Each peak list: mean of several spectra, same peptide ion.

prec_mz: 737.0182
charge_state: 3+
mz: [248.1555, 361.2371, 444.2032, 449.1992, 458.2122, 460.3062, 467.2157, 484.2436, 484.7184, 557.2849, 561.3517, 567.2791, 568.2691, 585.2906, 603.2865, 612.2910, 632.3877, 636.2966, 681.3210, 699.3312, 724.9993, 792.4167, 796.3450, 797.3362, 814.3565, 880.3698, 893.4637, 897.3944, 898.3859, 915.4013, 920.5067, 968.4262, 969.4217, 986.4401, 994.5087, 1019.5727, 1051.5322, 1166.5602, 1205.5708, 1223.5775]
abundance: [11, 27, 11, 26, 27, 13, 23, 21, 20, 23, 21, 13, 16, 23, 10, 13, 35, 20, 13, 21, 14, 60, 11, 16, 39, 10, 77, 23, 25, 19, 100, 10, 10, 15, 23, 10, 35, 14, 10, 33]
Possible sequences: {"QVANATNDTAGDGTTC[+57.0215]ATVLTK": "99%"}
PTMs: carbamidomethylation on C16 | Molecular formula: C88H149N27O37S | Share of listed intensity explained: 72% | Cleavages seen: 16 of 21 | Order not shown by the fragments: Q1-A5, T21-K22
Fragment assignments: y8 (893.4637), y7 (792.4167), b8 (814.3565), y6 (632.3877), y10 (1051.5322), y12 (1223.5775), y3 (361.2371), b9-H2O isotope (898.3859), b6 (585.2906), y9 (994.5087), b5-NH3 (467.2157), b9-H2O (897.3944), b5 (484.2436), y5 (561.3517), b7 (699.3312), b9 (915.4013), b8-NH3 (797.3362), b6-NH3 (568.2691), b10 (986.4401), y11 (1166.5602), y12 2+ (612.2910), y4 (460.3062), b6-H2O (567.2791), b7-H2O (681.3210), b8-H2O (796.3450), y2 (248.1555), b10-NH3 (969.4217), b10-H2O (968.4262), y12-H2O 2+ (603.2865), y12-H2O (1205.5708)

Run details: The sample comes from Zea mays. Peptides were fragmented with CID.